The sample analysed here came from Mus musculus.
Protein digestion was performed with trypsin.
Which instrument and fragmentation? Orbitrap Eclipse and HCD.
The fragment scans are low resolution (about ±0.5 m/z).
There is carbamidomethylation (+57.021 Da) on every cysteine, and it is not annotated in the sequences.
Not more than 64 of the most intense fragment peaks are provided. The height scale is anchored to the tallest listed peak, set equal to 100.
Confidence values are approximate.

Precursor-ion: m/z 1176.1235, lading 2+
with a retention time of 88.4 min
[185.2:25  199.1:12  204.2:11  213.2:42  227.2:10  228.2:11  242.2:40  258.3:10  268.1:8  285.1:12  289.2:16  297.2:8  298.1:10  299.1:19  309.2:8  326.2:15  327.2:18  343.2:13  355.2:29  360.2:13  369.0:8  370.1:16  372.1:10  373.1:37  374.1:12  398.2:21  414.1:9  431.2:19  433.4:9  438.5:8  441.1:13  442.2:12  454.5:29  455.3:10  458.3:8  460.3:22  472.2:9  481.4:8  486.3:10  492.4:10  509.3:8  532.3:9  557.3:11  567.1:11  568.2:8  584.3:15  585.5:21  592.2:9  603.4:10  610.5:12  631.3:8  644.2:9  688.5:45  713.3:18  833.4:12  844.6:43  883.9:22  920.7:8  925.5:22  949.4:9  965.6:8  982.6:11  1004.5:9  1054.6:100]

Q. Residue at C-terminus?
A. It is arginine (R).

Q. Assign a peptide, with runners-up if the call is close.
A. VLLQMPTQAGEEPLGVGSIAAGGR (99%)

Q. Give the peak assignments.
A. 185.2 a2 | 213.2 b2 | 289.2 y3 | 326.2 b3 | 343.2 y4-NH3 | 360.2 y4 | 431.2 y5 | 454.5 b4 | 557.3 a5 | 585.5 b5 | 631.3 y7 | 688.5 y8 | 844.6 y10 | 965.6 b9-NH3 | 982.6 b9 | 1054.6 y12

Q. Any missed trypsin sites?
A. Missed cleavages: none.

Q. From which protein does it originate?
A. Histidine--tRNA ligase, cytoplasmic (Hars1, Q61035), residues 339 to 362.

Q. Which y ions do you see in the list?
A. y3, y4, y5, y7, y8, y10 and y12.